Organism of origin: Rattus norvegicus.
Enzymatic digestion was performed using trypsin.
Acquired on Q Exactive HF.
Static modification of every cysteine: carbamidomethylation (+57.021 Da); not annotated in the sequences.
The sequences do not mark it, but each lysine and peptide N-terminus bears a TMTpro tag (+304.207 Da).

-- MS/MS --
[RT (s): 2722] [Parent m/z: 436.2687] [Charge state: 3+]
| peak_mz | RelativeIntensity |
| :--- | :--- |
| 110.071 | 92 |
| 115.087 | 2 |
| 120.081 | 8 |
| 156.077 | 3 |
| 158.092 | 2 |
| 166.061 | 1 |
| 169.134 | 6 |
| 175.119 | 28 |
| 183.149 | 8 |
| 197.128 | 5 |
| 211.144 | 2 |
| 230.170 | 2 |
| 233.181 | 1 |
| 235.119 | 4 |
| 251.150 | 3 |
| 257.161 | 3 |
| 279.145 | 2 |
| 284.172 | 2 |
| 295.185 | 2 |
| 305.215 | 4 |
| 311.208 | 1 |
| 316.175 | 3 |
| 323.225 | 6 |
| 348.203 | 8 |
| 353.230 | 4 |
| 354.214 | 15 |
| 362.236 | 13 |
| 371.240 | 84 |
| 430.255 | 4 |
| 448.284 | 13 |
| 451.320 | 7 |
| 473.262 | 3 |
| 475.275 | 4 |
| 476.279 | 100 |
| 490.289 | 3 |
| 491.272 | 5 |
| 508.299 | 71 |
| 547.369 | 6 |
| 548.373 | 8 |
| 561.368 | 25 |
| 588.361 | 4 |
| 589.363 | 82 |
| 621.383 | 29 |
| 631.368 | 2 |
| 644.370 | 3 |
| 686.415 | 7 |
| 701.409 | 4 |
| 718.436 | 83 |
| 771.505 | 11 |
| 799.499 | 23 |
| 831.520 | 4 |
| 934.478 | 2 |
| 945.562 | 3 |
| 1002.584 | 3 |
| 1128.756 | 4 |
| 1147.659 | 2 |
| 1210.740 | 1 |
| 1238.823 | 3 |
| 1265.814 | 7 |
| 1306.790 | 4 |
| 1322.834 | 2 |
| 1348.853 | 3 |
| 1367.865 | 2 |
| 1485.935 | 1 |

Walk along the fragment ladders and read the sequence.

The 3+ precursor ion, m/z 436.2687, has neutral mass 1305.784 Da.

We read the y series from the C-terminus, starting from water plus a proton (19.018):
y1 175.119: +156.101 = R
y3 371.240: +196.121 = possibly P + V
y4 508.299: +137.059 = H
y5 621.383: +113.084 = L/I
y6 718.436: +97.053 = P
y7 831.520: +113.084 = L/I
y8 945.562: +114.042 = N
Spacing between the final y ion and MH+: 361.23 = G with the terminal +304.21

With a proton (1.007) as the starting point, the b ladder from the N-terminus reads:
b1 362.236: +361.229 = G with the terminal +304.21
b2 476.279: +114.043 = N
b3 589.363: +113.084 = L/I
b4 686.415: +97.052 = P
b5 799.499: +113.084 = L/I

The steps fix GNLPLH<196.121>R, where a mass stands for residues that they leave open. Mass does not tell L from I, so L stands for either.

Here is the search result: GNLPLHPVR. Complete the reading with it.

- PV: calculated 196.121, observed 196.121
Calculated mass 1305.784 Da; observed 1305.784 Da.

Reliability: very strong
Identified fragments: 476.28 b2; 110.07 immonium H; 371.24 y3; 718.44 y6; 589.36 b3; 508.30 y4; 621.38 y5; 175.12 y1; 561.37 a3; 799.50 b5; 354.21 y3-NH3; 362.24 b1; 448.28 a2; 771.51 a5; 348.20 internal PLH; 183.15 internal LP-CO; 686.42 b4; 169.13 internal PV-CO; 197.13 internal PV; 491.27 y4-NH3; 701.41 y6-NH3; 305.22 cleaved tag; 1306.79 precursor; 353.23 y3-H2O; 235.12 internal HP; 831.52 y7; 945.56 y8; 257.16 y2-NH3; 251.15 internal LH; 490.29 y4-H2O; 158.09 y1-NH3; 211.14 internal LP